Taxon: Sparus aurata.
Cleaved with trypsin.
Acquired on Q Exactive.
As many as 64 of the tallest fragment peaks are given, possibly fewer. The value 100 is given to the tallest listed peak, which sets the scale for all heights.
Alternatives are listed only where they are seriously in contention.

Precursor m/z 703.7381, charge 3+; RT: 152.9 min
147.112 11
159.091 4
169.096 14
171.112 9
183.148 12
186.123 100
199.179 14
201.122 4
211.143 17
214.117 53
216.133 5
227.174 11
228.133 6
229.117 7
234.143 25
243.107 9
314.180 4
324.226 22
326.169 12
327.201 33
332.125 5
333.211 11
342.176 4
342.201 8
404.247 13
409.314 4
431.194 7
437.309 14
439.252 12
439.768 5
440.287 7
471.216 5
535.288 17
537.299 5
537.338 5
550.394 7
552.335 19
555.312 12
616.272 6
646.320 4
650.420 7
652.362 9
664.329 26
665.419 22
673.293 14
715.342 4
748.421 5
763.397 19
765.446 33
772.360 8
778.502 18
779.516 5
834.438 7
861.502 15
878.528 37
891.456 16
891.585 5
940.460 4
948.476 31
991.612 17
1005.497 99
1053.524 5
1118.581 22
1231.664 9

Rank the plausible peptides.
#1 NVLLDPLLLLGGGAVEMAVSK (confident)

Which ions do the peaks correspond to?
147.112 y1; 234.143 y2; 333.211 y3; 404.247 y4; 535.288 y5; 664.329 y6; 763.397 y7; 834.438 y8; 891.456 y9; 948.476 y10; 1005.497 y11; 1118.581 y12; 1231.664 y13; 214.117 b2; 327.201 b3; 440.287 b4; 555.312 b5; 652.362 b6; 765.446 b7; 878.528 b8; 991.612 b9; 216.133 y2-H2O; 646.320 y6-H2O; 537.299 b5-H2O; 748.421 b7-NH3; 861.502 b8-NH3; 186.123 a2; 171.112 int(LG); 183.148 int(PL-CO); 199.179 int(LL-CO); 201.122 int(LD-CO); 211.143 int(PL); 227.174 int(LL); 228.133 int(LGG); 229.117 int(LD); 243.107 int(GGGA); 324.226 int(PLL); 326.169 int(LDP); 332.125 int(EMA); 342.201 int(LLD); 431.194 int(AVEM); 437.309 int(PLLL); 439.252 int(LLDP); 550.394 int(PLLLL)

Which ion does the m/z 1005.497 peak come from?
m/z 1005.497, ion y11, the last 11 residues (GGGAVEMAVSK), charge 1+.

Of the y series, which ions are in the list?
y1, y2, y3, y4, y5, y6, y7, y8, y9, y10, y11, y12 and y13.

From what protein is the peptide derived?
T-complex protein 1 subunit gamma (CCT3, A0A671URF2), residues 399 to 419.

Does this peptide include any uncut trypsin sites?
Missed sites: 0.